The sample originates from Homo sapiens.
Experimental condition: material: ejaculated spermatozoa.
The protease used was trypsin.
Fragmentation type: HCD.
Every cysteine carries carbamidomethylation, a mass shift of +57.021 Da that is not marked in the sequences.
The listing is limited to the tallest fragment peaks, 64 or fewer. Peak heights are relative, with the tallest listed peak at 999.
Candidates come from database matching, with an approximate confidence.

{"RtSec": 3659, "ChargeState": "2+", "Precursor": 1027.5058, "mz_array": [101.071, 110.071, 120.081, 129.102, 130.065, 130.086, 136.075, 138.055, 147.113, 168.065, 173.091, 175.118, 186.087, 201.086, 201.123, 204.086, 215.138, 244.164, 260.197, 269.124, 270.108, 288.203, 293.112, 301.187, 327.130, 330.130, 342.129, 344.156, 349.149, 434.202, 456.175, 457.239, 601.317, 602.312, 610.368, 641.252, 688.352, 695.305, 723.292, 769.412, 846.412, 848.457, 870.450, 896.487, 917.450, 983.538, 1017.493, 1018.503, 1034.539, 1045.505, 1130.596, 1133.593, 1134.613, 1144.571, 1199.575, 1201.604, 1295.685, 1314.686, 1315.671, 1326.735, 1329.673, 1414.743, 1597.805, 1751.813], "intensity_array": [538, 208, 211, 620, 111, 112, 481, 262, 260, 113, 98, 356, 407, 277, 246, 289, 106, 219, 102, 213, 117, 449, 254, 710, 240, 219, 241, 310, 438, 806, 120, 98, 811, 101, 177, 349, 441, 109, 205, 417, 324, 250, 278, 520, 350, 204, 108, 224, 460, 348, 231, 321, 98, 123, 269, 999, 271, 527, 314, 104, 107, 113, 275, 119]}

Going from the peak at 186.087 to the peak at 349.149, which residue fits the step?
The gap equals 163.062 and corresponds to tyrosine (Y), which has a residue mass of 163.063.

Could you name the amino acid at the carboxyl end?
K, lysine.

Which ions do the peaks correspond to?
y1 +K	147.113
y2 +I	260.197
y5 +PED	601.317
y6 +S	688.352
y8 +SA	846.412
y9 +A	917.450
y10 +Q	1045.505
y11 +V	1144.571
y12 +G	1201.604
y13 +L	1314.686
b2 +AN	186.087
b3 +Y	349.149
b5 +YE	641.252
y1-H2O	129.102
y1-NH3	130.086
b6-NH3	723.292
p-H2O(2+)	1018.503
PED internal	342.129
YYE internal	456.175
immonium Q	101.071
immonium Y	136.075

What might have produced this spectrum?
ANYYEVLGVQASASPEDIK (confidence 0.99)

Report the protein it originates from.
DnaJ homolog subfamily B member 8 (DNAJB8, Q8NHS0), residues 2 to 20.

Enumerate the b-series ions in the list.
b2, b3 and b5.

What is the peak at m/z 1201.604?
That's y12 at m/z 1201.604, in other words the last 12 residues (GVQASASPEDIK), charge 1+.

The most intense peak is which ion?
At m/z 1201.604: y12, corresponding to the last 12 residues (GVQASASPEDIK), charge 1+.